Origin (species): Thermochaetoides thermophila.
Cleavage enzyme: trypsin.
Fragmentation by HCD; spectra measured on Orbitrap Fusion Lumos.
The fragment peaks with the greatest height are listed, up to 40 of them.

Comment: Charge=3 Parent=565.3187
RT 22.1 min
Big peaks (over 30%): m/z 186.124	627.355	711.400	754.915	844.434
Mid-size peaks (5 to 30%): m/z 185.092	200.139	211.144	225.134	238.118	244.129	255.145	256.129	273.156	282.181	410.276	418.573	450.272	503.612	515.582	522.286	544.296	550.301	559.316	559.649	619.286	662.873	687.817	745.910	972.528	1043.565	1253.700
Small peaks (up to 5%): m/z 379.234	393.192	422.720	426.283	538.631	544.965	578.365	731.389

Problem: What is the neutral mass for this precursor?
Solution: From (m/z − 1.00728) × 3 we get 1692.934 Da.

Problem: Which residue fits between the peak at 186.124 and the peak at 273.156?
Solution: The interval measures 87.032 and matches serine (S), residue mass 87.032.

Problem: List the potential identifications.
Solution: GKSPAPIAKPKPESMR (near certain)

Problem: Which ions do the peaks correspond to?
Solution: 185.092 [SP internal]; 186.124 [b2]; 200.139 [AK internal]; 211.144 [PI internal]; 255.145 [b3-H2O]; 256.129 [b3-NH3]; 273.156 [b3]; 282.181 [API internal]; 379.234 [PAPI internal]; 393.192 [y3]; 410.276 [PIAK internal]; 422.720 [y7^2]; 450.272 [PAPIA internal]; 503.612 [y14^3]; 522.286 [y9^2]; 559.316 [p-H2O^3]; 559.649 [p-H2O^3+i]; 578.365 [PAPIAK internal]; 619.286 [y5]; 627.355 [y11^2]; 662.873 [y12^2]; 711.400 [y13^2]; 745.910 [y14-H2O^2]; 754.915 [y14^2]; 844.434 [y7]; 972.528 [y8]; 1043.565 [y9]; 1253.700 [y11]